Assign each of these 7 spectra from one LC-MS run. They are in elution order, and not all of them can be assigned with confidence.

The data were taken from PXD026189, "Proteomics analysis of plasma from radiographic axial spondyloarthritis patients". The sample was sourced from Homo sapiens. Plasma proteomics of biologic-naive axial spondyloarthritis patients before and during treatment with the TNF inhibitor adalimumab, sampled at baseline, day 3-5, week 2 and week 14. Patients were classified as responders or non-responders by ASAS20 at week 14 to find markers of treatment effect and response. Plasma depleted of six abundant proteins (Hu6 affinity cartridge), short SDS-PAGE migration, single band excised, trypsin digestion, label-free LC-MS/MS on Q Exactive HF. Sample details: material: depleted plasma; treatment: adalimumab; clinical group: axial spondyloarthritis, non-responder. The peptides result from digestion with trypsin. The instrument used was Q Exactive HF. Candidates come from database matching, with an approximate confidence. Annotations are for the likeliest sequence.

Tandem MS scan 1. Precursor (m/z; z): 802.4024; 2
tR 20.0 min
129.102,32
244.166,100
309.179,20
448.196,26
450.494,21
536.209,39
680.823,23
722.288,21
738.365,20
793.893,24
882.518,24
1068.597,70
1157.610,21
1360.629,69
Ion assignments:
244.166  y(2)+
882.518  y(7)+
1068.597  y(8)+
536.209  b(5)+
722.288  b(6)+
1360.629  b(11)+
680.823  b(11)++
129.102  y(1)-H2O+
793.893  precursor-NH3++
Candidate: DN(-17.03)SVHWERPQKPK [doubtful]
Neutral mass: 1602.790 Da

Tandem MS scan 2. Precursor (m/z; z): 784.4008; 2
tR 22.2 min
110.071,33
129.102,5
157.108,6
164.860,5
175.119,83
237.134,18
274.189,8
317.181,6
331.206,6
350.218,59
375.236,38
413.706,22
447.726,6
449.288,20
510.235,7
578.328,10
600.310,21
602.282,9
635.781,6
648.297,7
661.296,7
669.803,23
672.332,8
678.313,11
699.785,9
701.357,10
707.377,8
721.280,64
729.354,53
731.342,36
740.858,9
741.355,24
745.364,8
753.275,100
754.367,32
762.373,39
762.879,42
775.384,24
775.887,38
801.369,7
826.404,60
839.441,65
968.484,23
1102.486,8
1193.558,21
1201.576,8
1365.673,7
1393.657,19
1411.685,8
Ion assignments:
175.119  y(1)+
274.189  y(2)+
375.236  y(3)+
839.441  y(7)+
968.484  y(8)+
678.313  y(11)++
350.218  b(3)+
449.288  b(4)+
600.310  b(5)+
729.354  b(6)+
826.404  b(7)+
413.706  b(7)++
1193.558  b(10)+
1393.657  b(12)+
157.108  y(1)-H2O+
1102.486  y(9)-NH3+
669.803  y(11)-NH3++
701.357  a(6)+
1365.673  a(12)+
775.384  precursor-H2O++
775.887  precursor-NH3++
237.134  internal VH
110.071  imm H
Candidate: LVHVEEPHTETVR plus a sodium ion in place of a proton (+21.982 Da), site not determined [fairly confident]
Neutral mass: 1566.787 Da

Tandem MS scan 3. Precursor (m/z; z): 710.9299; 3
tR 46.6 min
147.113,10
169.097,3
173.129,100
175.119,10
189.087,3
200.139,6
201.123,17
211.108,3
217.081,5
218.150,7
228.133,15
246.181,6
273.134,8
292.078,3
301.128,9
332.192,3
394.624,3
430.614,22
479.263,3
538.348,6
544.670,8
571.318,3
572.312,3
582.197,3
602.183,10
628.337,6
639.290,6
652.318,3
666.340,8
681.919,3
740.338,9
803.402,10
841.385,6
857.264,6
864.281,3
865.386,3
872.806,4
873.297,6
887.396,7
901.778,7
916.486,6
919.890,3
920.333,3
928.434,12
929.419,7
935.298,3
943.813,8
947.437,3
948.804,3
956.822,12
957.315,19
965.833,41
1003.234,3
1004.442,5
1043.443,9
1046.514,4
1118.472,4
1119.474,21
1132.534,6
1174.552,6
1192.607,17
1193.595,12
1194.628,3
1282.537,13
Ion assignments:
147.113  y(1)+
218.150  y(2)+
332.192  y(3)+
479.263  y(4)+
639.290  y(5)+
740.338  y(6)+
841.385  y(7)+
1043.443  y(9)+
872.806  y(14)++
965.833  y(16)++
681.919  y(17)+++
201.123  b(2)+
200.139  y(2)-H2O+
864.281  y(14)-NH3++
956.822  y(16)-H2O++
957.315  y(16)-NH3++
173.129  a(2)+
189.087  internal ST
Candidate: SLGEC(+57.02)C(+57.02)DVEDSTTC(+57.02)FNAK, carrying a calcium ion in place of two protons (+37.947 Da) at an undetermined site [fairly confident]
Neutral mass: 2129.768 Da

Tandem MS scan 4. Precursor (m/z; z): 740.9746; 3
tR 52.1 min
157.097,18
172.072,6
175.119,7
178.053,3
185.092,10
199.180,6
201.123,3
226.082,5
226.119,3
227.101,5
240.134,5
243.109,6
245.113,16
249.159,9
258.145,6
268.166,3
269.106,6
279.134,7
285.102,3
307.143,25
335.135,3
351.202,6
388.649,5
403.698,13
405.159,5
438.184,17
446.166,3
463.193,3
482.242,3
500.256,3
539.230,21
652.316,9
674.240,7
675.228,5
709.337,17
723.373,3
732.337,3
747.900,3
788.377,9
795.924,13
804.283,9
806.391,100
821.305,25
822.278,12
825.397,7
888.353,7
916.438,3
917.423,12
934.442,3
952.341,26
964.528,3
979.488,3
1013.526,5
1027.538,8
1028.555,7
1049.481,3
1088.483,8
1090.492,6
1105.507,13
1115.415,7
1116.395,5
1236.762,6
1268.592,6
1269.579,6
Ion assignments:
307.143  y(2)+
438.184  y(3)+
539.230  y(4)+
652.316  y(5)+
709.337  y(6)+
806.391  y(7)+
403.698  y(7)++
934.442  y(8)+
1105.507  y(10)+
269.106  b(2)+
674.240  b(6)+
821.305  b(7)+
952.341  b(8)+
1115.415  b(9)+
788.377  y(7)-H2O+
916.438  y(8)-H2O+
917.423  y(8)-NH3+
1088.483  y(10)-NH3+
804.283  b(7)-NH3+
888.353  b(8)-CH4SO+
172.072  internal NG
226.119  internal QP
243.109  internal NQ
268.166  internal PGL
335.135  internal YGN
463.193  internal YGNQ
500.256  internal PGLTM
Candidate: MHSM(+15.99)NGFMYGNQPGLTMC(+57.02)K selected as M+1 [leaning]
Neutral mass: 2219.902 Da (M+1 peak)

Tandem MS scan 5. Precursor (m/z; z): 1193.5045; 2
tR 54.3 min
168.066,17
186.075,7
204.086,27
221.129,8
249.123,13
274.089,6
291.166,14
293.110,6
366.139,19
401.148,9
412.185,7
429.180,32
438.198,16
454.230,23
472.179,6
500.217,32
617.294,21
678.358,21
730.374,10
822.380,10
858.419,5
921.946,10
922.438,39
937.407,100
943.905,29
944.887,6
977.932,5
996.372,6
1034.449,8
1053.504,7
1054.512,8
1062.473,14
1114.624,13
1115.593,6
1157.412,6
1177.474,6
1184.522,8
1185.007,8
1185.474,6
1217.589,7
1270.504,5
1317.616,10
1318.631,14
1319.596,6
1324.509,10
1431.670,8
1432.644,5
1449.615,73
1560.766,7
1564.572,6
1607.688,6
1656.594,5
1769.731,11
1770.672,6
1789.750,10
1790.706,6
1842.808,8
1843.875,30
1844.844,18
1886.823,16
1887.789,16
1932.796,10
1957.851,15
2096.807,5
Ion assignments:
291.166  y(3)+
454.230  y(4)+
617.294  y(5)+
730.374  y(6)+
1449.615  y(13)+
1789.750  y(16)+
943.905  y(17)++
1957.851  y(18)+
429.180  b(4)+
500.217  b(5)+
822.380  b(8)+
937.407  b(9)+
1034.449  b(10)+
1769.731  b(17)+
1932.796  b(18)+
1185.007  precursor-NH3++
438.198  internal PPQD
Candidate: M(+15.99)LAD(-18.01)APPQDPSC(+57.02)C(+57.02)SGALYYGSK [fairly confident]
Modifications: oxidation on M1, dehydration on D4, carbamidomethylation on C12 and carbamidomethylation on C13 | Neutral mass: 2384.994 Da

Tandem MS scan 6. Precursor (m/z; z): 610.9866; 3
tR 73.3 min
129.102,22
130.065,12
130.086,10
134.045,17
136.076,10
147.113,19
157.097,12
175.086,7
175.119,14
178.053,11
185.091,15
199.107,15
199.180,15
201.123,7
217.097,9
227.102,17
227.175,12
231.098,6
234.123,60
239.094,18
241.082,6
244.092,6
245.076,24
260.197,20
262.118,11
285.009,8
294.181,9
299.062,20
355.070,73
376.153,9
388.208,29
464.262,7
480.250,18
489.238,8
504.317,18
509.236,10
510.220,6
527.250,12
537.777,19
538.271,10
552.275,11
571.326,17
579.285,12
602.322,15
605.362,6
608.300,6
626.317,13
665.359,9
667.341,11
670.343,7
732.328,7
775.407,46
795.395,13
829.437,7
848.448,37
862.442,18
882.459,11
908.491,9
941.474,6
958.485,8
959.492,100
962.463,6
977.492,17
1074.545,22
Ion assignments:
147.113  y(1)+
294.181  y(2)+
504.317  y(4)+
605.362  y(5)+
848.448  y(8)+
977.492  y(9)+
1074.545  y(10)+
537.777  y(10)++
231.098  b(2)+
129.102  y(1)-H2O+
130.086  y(1)-NH3+
527.250  b(5)-H2O+
626.317  b(6)-H2O+
244.092  internal EGG
Candidate: Q(+0.98)TQVSVLPEGGETPLFK [fairly confident]
Modifications: deamidation on Q1 | Neutral mass: 1829.938 Da

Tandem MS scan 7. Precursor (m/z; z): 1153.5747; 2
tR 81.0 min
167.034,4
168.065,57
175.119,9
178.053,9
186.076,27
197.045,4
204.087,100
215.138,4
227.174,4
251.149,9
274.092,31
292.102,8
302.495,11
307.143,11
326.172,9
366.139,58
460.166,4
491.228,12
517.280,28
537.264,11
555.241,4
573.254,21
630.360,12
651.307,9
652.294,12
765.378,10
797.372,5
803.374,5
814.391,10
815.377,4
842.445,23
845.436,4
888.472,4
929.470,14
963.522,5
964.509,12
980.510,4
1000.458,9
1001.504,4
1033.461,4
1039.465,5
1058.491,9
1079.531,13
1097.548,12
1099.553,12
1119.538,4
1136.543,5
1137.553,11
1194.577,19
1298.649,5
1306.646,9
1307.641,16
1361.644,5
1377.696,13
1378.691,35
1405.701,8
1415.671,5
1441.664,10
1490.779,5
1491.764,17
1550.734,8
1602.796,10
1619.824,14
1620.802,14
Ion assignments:
537.264  y(4)+
652.294  y(5)+
765.378  y(6)+
964.509  y(8)+
1079.531  y(9)+
1194.577  y(10)+
1307.641  y(11)+
1378.691  y(12)+
1491.764  y(13)+
1619.824  y(14)+
215.138  b(2)+
573.254  b(5)+
814.391  b(7)+
1361.644  y(12)-NH3+
1602.796  y(14)-NH3+
326.172  b(3)-H2O+
555.241  b(5)-H2O+
797.372  b(7)-NH3+
980.510  b(9)-H2O+
460.166  internal TEND
Candidate: ITENDIQIALDDAKIN(+0.98)FNEK selected as M+1 [leaning] / ITENDIQ(+0.98)IALDDAKIN(+0.98)FNEK [doubtful]
Deamidation and a 13C precursor both add about 1 Da.
Neutral mass: 2305.135 Da (M+1 peak)